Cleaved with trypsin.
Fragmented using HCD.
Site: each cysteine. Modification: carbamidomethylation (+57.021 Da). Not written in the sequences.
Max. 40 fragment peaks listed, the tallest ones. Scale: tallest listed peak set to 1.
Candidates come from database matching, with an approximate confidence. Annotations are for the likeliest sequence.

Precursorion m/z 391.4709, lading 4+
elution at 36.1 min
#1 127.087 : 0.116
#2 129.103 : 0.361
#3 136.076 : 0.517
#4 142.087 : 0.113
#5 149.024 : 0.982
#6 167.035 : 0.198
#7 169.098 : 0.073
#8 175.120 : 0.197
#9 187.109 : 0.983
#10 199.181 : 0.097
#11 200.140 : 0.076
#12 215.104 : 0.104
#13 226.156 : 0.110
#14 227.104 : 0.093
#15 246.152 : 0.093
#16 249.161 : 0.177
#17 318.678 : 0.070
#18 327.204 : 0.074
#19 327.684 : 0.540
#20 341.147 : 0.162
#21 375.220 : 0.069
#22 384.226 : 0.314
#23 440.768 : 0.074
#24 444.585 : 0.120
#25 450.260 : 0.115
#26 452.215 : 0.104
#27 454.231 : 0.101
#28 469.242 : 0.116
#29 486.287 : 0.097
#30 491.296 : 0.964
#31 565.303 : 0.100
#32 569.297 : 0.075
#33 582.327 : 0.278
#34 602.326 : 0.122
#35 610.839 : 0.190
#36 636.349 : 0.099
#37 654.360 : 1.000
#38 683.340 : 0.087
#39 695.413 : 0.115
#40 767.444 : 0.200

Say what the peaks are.
175.120 y1 | 491.296 y4 | 246.152 y4 2+ | 654.360 y5 | 327.684 y5 2+ | 767.444 y6 | 384.226 y6 2+ | 440.768 y7 2+ | 610.839 y10 2+ | 450.260 y11 3+ | 215.104 b2 | 569.297 b5 | 683.340 b6 | 636.349 y5-H2O | 318.678 y5-H2O 2+ | 375.220 y6-H2O 2+ | 602.326 y10-NH3 2+ | 187.109 a2 | 226.156 internal-KP | 227.104 internal-PE | 341.147 internal-PEN | 454.231 internal-PENL | 469.242 internal-KPEN | 136.076 immonium Y

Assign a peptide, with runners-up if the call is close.
DVKPENLLYTSKR - 99%

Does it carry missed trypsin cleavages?
1 left uncut: after K12.

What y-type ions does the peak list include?
y1, y4, y5, y6, y7, y10 and y11.